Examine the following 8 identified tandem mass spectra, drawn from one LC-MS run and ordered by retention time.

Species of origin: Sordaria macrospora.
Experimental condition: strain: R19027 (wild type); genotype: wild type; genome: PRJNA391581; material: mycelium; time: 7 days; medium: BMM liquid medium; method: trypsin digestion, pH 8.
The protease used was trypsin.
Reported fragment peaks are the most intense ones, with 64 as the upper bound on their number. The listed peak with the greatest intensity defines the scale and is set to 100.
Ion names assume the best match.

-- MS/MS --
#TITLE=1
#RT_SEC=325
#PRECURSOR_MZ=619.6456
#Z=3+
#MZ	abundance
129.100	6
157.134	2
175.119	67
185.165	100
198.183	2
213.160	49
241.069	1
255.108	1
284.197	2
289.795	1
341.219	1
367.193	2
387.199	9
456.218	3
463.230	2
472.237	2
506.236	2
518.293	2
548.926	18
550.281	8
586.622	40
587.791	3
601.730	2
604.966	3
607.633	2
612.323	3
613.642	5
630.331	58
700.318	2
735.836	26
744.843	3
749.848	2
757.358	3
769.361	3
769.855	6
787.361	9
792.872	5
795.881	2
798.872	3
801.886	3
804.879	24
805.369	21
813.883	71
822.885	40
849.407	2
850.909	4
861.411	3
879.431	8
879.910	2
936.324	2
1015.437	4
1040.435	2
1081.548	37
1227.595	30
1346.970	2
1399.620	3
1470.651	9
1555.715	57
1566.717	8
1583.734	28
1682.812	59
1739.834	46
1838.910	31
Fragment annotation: 175.119 [y1 +R], 387.199 [y3 +PD], 630.331 [y5 +SR], 472.237 [y8 2+ +SPE], 550.281 [y9 2+ +R], 787.361 [y14 2+], 822.885 [y15 2+ +A], 548.926 [y15 3+], 879.431 [y16 2+ +L], 586.622 [y16 3+], 213.160 [b2 +VL], 284.197 [b3 +A], 341.219 [b4 +G], 1227.595 [b12], 1682.812 [b16], 612.323 [y5-H2O], 463.230 [y8-H2O 2+], 749.848 [y13-H2O 2+], 1555.715 [y14-H2O], 813.883 [y15-H2O 2+], 1739.834 [y16-H2O], 185.165 [a2], 613.642 [p-H2O 3+], 456.218 [int(DRSP)]
Proposed peptide: VLAGSTNDRSPESRPDR (99%)
Chemical formula: C74H125N27O29; Matched intensity: 72%; Taxon: Sordaria macrospora

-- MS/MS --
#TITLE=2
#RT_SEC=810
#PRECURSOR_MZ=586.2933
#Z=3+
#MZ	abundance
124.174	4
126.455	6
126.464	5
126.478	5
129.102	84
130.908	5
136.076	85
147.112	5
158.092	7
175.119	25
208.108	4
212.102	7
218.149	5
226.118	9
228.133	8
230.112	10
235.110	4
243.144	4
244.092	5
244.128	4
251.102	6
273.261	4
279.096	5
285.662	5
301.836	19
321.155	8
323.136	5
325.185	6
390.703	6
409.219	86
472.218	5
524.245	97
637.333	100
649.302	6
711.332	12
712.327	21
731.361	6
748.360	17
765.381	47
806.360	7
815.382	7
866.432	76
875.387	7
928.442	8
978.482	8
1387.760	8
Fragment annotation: 175.119 [y1 +R], 409.219 [y3 +AY], 524.245 [y4 +D], 637.333 [y5 +I], 765.381 [y6 +Q], 866.432 [y7 +T], 243.144 [b2 +KN], 158.092 [y1-NH3], 321.155 [y2-NH3], 748.360 [y6-NH3], 226.118 [b2-NH3], 212.102 [int(QT-H2O)], 230.112 [int(QT)], 244.128 [int(KD)], 251.102 [int(DY-CO)], 279.096 [int(DY)], 136.076 [Y immonium]
Proposed peptide: KNNKDYQTQIDAYR (99%)
Chemical formula: C75H117N23O26; Matched intensity: 68%; Taxon: Sordaria macrospora

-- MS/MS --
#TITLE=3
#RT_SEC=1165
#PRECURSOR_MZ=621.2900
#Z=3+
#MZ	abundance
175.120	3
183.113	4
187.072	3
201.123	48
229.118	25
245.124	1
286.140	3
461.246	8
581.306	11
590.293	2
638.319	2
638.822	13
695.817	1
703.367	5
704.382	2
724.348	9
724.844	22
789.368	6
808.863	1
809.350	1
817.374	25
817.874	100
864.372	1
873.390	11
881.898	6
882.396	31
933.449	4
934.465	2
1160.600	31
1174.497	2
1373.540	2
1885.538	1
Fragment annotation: 175.120 [y1 +R], 461.246 [y4 +AQS], 590.293 [y5 +E], 703.367 [y6 +L], 1160.600 [y10], 638.319 [y11 2+ +D], 724.348 [y13 2+ +GD], 817.374 [y15 2+ +GE], 881.898 [y16 2+ +E], 229.118 [b2 +VE], 286.140 [b3 +G], 245.124 [y2-NH3], 808.863 [y15-NH3 2+], 873.390 [y16-NH3 2+], 201.123 [a2], 187.072 [int(EG)]
Proposed peptide: VEGEGDDARTELEAQSR (99%)
Chemical formula: C73H120N24O33; Matched intensity: 48%; Taxon: Sordaria macrospora

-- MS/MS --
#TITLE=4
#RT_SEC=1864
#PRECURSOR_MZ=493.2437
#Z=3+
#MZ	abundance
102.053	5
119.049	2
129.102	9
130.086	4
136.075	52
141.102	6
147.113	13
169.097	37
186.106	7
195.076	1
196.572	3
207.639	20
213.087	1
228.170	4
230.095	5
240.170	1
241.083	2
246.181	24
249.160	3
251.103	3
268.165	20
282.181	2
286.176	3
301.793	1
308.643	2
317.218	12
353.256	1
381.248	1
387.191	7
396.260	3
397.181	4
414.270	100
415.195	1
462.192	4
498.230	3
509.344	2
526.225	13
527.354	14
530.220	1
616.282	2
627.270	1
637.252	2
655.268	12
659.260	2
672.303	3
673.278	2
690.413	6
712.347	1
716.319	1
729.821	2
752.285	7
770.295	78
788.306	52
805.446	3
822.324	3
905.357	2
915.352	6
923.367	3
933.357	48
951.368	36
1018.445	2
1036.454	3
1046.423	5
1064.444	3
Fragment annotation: 147.113 [y1 +K], 246.181 [y2 +V], 317.218 [y3 +A], 414.270 [y4 +P], 207.639 [y4 2+], 527.354 [y5 +L], 690.413 [y6 +Y], 805.446 [y7 +D], 415.195 [b3 +EER], 673.278 [b5 +EE], 788.306 [b6 +D], 951.368 [b7 +Y], 1064.444 [b8 +L], 129.102 [y1-H2O], 130.086 [y1-NH3], 228.170 [y2-H2O], 396.260 [y4-H2O], 241.083 [b2-H2O], 397.181 [b3-H2O], 526.225 [b4-H2O], 655.268 [b5-H2O], 770.295 [b6-H2O], 933.357 [b7-H2O], 923.367 [a7], 1036.454 [a8], 141.102 [int(PA-CO)], 169.097 [int(PA)], 268.165 [int(PAV)], 282.181 [int(LPA)], 381.248 [int(LPAV)], 530.220 [int(REED)], 136.075 [Y immonium]
Proposed peptide: EEREEDYLPAVK (99%)
Chemical formula: C64H100N16O24; Matched intensity: 86%; Taxon: Sordaria macrospora

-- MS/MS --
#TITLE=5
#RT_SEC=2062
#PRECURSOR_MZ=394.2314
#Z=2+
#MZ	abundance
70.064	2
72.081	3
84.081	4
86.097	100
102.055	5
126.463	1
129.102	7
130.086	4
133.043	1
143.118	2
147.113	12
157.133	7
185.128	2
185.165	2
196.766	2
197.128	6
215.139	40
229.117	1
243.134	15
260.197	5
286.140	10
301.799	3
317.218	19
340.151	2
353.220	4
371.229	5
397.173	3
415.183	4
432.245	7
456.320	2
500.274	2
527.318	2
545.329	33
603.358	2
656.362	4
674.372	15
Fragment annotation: 147.113 [y1 +K], 260.197 [y2 +I], 317.218 [y3 +G], 432.245 [y4 +D], 545.329 [y5 +L], 674.372 [y6 +E], 243.134 [b2 +LE], 129.102 [y1-H2O], 130.086 [y1-NH3], 527.318 [y5-H2O], 656.362 [y6-H2O], 215.139 [a2], 229.117 [int(LD)], 286.140 [int(LDG)], 415.183 [int(ELDG)], 84.081 [K-NH3 immonium], 86.097 [L/I immonium], 102.055 [E immonium]
Proposed peptide: LELDGIK (99%)
Chemical formula: C35H62N8O12; Matched intensity: 85%; Taxon: Sordaria macrospora

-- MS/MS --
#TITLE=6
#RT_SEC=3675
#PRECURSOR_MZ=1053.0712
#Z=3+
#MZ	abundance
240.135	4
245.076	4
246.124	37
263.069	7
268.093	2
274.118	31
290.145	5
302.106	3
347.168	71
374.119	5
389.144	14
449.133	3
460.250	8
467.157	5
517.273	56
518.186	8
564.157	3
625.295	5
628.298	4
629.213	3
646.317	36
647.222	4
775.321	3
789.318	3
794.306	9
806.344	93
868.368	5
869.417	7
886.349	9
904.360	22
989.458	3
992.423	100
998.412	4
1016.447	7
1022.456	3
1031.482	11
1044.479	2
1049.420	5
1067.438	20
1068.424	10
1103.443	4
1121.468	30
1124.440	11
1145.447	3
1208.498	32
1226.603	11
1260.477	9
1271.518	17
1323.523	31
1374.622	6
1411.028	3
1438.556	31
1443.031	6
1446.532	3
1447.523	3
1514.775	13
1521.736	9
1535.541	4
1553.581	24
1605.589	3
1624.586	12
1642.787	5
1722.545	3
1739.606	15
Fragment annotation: 290.145 [y2 +DR], 347.168 [y3 +G], 460.250 [y4 +I], 517.273 [y5 +G], 646.317 [y6 +E], 806.344 [y7 +C[Carbamidomethyl]], 992.423 [y8 +W], 1121.468 [y9 +E], 1208.498 [y10 +S], 1323.523 [y11 +D], 1438.556 [y12 +D], 1553.581 [y13 +D], 274.118 [b2 +SW], 389.144 [b3 +D], 518.186 [b4 +E], 647.222 [b5 +E], 775.321 [b6 +K], 904.360 [b7 +E], 1067.438 [b8 +Y], 1124.440 [b9 +G], 1271.518 [b10 +F], 628.298 [y6-H2O], 789.318 [y7-NH3], 1103.443 [y9-H2O], 629.213 [b5-H2O], 886.349 [b7-H2O], 1049.420 [b8-H2O], 794.306 [b13-NH3 2+], 246.124 [a2], 245.076 [int(DE)], 263.069 [int(M[Oxidation]D)], 374.119 [int(DEE)], 449.133 [int(M[Oxidation]DAD)], 467.157 [int(GFM[Oxidation]D)]
Proposed peptide: SWDEEKEYGFM[Oxidation]DADDDSEWC[Carbamidomethyl]EGIGDR (99%)
Chemical formula: C132H181N33O54S2; Matched intensity: 81%; Taxon: Sordaria macrospora

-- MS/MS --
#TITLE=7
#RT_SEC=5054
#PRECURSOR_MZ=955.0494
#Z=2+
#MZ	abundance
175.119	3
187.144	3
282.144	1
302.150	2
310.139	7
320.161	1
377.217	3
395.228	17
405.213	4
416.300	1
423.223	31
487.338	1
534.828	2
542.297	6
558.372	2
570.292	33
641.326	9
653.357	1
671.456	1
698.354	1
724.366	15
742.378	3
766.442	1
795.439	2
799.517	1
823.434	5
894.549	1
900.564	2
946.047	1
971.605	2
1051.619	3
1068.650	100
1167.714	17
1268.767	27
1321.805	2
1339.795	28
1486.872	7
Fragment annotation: 175.119 [y1 +R], 416.300 [y3 +LK], 487.338 [y4 +A], 558.372 [y5 +A], 671.456 [y6 +I], 799.517 [y7 +Q], 900.564 [y8 +T], 971.605 [y9 +A], 1068.650 [y10 +P], 534.828 [y10 2+], 1167.714 [y11 +V], 1268.767 [y12 +T], 1339.795 [y13 +A], 1486.872 [y14 +F], 310.139 [b3 +[Gln->pyro-Glu]-QPT], 423.223 [b4 +L], 570.292 [b5 +F], 641.326 [b6 +A], 742.378 [b7 +T], 1051.619 [y10-NH3], 1321.805 [y13-H2O], 405.213 [b4-H2O], 724.366 [b7-H2O], 823.434 [b8-H2O], 282.144 [a3], 395.228 [a4], 542.297 [a5], 946.047 [p-H2O 2+], 302.150 [int(FAT-H2O)], 320.161 [int(FAT)]
Proposed peptide: [Gln->pyro-Glu]-QPTLFATVPATQIAALKR (99%)
Chemical formula: C88H145N23O24; Matched intensity: 97%; Taxon: Sordaria macrospora

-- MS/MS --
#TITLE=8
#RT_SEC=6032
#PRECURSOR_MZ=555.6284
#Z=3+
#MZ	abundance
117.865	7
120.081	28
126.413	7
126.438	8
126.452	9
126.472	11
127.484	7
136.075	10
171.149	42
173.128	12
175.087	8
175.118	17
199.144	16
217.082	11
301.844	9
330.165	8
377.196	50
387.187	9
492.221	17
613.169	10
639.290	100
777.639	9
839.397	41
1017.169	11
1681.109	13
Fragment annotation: 175.118 [y1 +R], 377.196 [y3 +AM], 492.221 [y4 +D], 639.290 [y5 +F], 839.397 [y7 +SI], 199.144 [b2 +VV], 171.149 [a2], 217.082 [int(SE)], 330.165 [int(LSE)], 387.187 [int(GLSE)], 120.081 [F immonium]
Proposed peptide: VVGLSEIQSIFDAMR (90%)
Chemical formula: C73H121N19O23S; Matched intensity: 72%; Taxon: Sordaria macrospora